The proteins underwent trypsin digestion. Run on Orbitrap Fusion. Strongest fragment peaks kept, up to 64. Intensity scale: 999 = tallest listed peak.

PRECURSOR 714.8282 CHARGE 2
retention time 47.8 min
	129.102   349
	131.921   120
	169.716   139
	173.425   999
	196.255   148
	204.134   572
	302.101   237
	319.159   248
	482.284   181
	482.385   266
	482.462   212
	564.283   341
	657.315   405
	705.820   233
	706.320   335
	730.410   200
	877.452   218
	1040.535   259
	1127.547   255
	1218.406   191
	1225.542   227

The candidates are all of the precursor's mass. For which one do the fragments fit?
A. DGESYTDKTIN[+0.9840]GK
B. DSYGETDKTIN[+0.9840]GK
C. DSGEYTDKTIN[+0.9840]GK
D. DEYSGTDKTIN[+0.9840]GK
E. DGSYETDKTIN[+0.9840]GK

The answer is A. Ion matches (b and y): 9 for A, 5 for B, 6 for C, 5 for D and 5 for E.

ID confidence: very strong, 99%
Identified fragments: 204.134 is y2, 319.159 is y3, 877.452 is y8, 1040.535 is y9, 1127.547 is y10, 564.283 is y10++, 657.315 is y12++, 302.101 is b3, 1225.542 is b11, 129.102 is y1-H2O, 705.820 is parent-H2O++, 706.320 is parent-NH3++